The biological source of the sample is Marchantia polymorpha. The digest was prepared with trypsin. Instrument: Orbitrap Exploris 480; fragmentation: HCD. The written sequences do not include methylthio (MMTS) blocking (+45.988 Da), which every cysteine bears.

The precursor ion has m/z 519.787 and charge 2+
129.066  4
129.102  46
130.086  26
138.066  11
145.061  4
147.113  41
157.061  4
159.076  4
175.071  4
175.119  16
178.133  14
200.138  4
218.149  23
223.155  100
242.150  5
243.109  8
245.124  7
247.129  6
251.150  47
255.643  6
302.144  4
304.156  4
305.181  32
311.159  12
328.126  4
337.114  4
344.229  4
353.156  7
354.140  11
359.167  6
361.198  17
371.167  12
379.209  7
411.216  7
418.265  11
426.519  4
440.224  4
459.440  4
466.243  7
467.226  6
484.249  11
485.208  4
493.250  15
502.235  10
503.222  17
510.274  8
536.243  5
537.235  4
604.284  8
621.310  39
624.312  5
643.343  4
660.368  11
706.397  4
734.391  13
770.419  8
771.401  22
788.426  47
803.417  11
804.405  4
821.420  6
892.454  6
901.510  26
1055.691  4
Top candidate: HIQNQISAK 99%
PTMs: none
Molecular formula: C44H75N15O14
Monoisotopic mass: 1037.5618 Da
Share of listed intensity explained: 77%
Bond coverage: 8 of 8
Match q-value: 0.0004
Neutral mass: 1037.559 Da
Order taken from the database: none
Interpreted peaks: 147.113 [y1] | 218.149 [y2] | 305.181 [y3] | 418.265 [y4] | 660.368 [y6] | 788.426 [y7] | 901.510 [y8] | 251.150 [b2] | 379.209 [b3] | 493.250 [b4] | 247.129 [b4(2+)] | 621.310 [b5] | 311.159 [b5(2+)] | 734.391 [b6] | 821.420 [b7] | 411.216 [b7(2+)] | 892.454 [b8] | 129.102 [y1-H2O] | 130.086 [y1-NH3] | 200.138 [y2-H2O] | 643.343 [y6-NH3] | 770.419 [y7-H2O] | 771.401 [y7-NH3] | 361.198 [b3-H2O] | 604.284 [b5-NH3] | 803.417 [b7-H2O] | 804.405 [b7-NH3] | 223.155 [a2] | 706.397 [a6] | 159.076 [int SA] | 242.150 [int IQ] | 243.109 [int QN] | 371.167 [int QNQ] | 484.249 [int IQNQ]